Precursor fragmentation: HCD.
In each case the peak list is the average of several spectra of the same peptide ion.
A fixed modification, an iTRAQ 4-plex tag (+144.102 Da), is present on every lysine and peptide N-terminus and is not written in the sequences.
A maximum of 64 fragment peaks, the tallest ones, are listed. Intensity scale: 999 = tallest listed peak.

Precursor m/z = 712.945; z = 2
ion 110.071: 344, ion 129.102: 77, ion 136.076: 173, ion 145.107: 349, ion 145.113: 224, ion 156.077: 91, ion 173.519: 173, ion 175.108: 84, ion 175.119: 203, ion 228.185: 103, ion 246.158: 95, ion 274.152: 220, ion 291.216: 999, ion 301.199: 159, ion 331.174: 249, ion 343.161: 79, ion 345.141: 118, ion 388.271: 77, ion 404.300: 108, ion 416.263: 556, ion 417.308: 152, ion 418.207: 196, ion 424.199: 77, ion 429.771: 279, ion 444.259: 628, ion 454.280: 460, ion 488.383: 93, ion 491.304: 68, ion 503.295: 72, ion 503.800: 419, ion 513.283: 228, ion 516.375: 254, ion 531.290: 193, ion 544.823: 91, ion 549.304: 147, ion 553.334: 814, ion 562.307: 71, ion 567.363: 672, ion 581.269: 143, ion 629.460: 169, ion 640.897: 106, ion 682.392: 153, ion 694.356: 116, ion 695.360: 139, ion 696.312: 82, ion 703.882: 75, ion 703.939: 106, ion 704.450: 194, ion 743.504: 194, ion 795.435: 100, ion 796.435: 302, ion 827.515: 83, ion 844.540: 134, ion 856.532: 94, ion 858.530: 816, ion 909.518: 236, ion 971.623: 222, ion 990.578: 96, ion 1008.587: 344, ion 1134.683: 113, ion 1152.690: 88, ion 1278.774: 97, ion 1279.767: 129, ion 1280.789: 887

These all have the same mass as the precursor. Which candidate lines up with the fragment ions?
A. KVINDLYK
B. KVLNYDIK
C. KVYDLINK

A fits best.

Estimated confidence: 99%
Ion assignments:
mz,ion
291.22,y_1 +K
454.28,y_2 +Y
567.36,y_3 +L
682.39,y_4 +D
796.44,y_5 +N
909.52,y_6 +I
1008.59,y_7 +V
417.31,b_1 +K
516.38,b_2 +V
629.46,b_3 +I
743.50,b_4 +N
858.53,b_5 +D
429.77,b_5 2+
971.62,b_6 +L
1134.68,b_7 +Y
990.58,y_7-H2O
488.38,a_2
703.94,parent-H2O 2+
343.16,int IND
136.08,Y immonium
145.11,tag ion